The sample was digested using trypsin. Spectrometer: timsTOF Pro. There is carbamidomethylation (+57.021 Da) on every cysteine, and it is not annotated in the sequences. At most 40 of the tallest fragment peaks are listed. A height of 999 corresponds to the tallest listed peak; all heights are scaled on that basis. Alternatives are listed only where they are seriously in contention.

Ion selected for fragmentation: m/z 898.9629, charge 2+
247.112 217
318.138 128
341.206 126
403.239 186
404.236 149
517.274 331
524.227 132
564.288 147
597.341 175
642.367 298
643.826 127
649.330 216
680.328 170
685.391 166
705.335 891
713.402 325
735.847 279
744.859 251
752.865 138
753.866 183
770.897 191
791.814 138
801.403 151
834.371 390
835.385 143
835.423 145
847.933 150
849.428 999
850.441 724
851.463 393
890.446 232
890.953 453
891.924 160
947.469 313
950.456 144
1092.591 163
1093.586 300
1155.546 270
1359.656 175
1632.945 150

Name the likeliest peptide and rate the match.
VPLQGFAHLEGMNGAQK [confident]

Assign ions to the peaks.
y5 = 517.274, y7 = 705.335, y8 = 834.371, y9 = 947.469, y11 = 1155.546, y13 = 1359.656, y13^2 = 680.328, y16^2 = 849.428, b6 = 642.367, b7 = 713.402, b8 = 850.441, b10 = 1092.591, y14-NH3^2 = 735.847, b15-H2O^2 = 752.865, precursor-NH3^2 = 890.446, precursor-NH3^2+i = 890.953

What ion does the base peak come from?
m/z 849.428 = y16^2; the last 16 residues (PLQGFAHLEGMNGAQK), charge 2+.

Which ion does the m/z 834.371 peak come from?
Identity of m/z 834.371: y8 - the last 8 residues (EGMNGAQK), charge 1+.

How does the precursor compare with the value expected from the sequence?
With a calculated m/z of 898.9592, the error comes to +4.1 ppm.

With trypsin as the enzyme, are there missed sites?
The peptide contains none.